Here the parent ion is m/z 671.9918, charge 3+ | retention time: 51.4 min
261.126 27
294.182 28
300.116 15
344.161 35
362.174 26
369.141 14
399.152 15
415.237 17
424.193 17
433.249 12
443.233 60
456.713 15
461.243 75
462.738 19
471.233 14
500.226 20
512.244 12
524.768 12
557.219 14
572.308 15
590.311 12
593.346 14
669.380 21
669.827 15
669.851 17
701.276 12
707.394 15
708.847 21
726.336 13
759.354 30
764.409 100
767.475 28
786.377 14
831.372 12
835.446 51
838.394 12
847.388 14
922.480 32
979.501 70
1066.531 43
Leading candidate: LM[Oxidation]TVPSDSTSGSAGNWLFK
Confidence: near certain, 99%
Other possibilities: none close
Mods: oxidation on M2; Theoretical neutral mass: 2012.9513 Da; Error: +1.1 ppm; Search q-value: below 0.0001
Fragment annotation:
261.126 b2
294.182 y2
300.116 PSD internal
344.161 b3-H2O
362.174 b3
433.249 a4
443.233 b4-H2O
461.243 b4
471.233 GNWL internal
524.768 y10-H2O²⁺
593.346 y4
707.394 y5
764.409 y6
835.446 y7
847.388 b8
922.480 y8
979.501 y9
1066.531 y10

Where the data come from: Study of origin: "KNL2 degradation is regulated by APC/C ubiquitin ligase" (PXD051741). The sample was prepared from Arabidopsis thaliana. Sample conditions: extract: IgG bead affinity purification, in-gel tryptic digest. Digestion of the proteins employed trypsin. Measured on maXis.